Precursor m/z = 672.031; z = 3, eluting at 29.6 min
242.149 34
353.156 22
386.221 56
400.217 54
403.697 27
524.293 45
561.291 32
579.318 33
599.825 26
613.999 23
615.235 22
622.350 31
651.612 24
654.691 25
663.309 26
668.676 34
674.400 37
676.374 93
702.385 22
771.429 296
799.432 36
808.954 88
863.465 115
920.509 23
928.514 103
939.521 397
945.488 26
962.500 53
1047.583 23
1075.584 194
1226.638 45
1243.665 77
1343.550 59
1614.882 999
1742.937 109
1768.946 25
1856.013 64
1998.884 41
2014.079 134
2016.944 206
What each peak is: 561.291: y5 | 771.429: y7 | 386.221: y7^2 | 939.521: y9 | 1614.882: y15 | 1742.937: y16 | 1856.013: y17 | 928.514: y17^2 | 400.217: b4 | 962.500: b9 | 1075.584: b10 | 1243.665: b12 | 622.350: b12^2 | 920.509: b18^2 | 799.432: y15-NH3^2 | 863.465: y16-NH3^2 | 945.488: b9-NH3 | 1226.638: b12-NH3 | 1047.583: a10 | 242.149: int LQ | 353.156: int THN | 676.374: int PITHNL
ID: SALQPITHNLPAPIVETGR
Estimated probability: 90%
PTMs: none | Elemental formula: C89H148N26O27 | Intensity explained: 76% | Cleavages seen: 8 of 18 | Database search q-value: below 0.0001

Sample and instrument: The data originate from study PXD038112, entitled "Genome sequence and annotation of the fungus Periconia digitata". The sample comes from Periconia digitata. Recorded for this sample: strain: Y3 (CNCM I-4278); material: mycelium. Cleavage enzyme: trypsin. The instrument used was timsTOF Pro.